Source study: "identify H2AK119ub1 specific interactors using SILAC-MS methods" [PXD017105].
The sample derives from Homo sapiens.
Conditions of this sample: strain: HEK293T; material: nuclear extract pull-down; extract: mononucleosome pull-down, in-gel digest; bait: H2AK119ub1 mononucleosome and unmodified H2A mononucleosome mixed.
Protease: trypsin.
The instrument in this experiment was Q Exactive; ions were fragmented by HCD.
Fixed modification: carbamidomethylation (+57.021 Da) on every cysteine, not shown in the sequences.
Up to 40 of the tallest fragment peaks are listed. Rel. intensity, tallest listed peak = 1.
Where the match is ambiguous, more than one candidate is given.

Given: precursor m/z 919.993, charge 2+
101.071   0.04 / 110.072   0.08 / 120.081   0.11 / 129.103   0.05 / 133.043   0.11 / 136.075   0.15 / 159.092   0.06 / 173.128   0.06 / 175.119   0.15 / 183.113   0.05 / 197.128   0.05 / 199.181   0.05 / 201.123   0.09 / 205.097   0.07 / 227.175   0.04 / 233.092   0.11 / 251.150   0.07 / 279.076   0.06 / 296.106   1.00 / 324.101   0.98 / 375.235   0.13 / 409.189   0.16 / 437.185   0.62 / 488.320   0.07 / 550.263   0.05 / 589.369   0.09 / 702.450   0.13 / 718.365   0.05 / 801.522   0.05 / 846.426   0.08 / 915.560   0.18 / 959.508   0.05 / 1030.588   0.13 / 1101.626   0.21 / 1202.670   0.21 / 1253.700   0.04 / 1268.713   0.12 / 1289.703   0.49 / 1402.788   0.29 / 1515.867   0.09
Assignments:
175.119: y1 +R
375.235: y3 +SL
488.320: y4 +L
589.369: y5 +T
702.450: y6 +L
801.522: y7 +V
915.560: y8 +N
1030.588: y9 +D
1101.626: y10 +A
1202.670: y11 +T
1289.703: y12 +S
1402.788: y13 +L
1515.867: y14 +I
324.101: b2 +CY
437.185: b3 +I
550.263: b4 +L
133.043: a1
296.106: a2
409.189: a3
173.128: internal LS-28
183.113: internal LS-18
199.181: internal IL-28
201.123: internal LS
227.175: internal IL
136.075: imm Y
Call: CYILSTADNVLTLSLR
Confidence: 90%
Mods: only the fixed ones; Chemical formula: C80H135N21O26S; Calculated mass: 1837.9608 Da; Intensity explained: 84%; Bond coverage: 13 of 15; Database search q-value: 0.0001; From protein: Protein RRP5 homolog (PDCD11, Q14690); Neutral mass: 1837.971 Da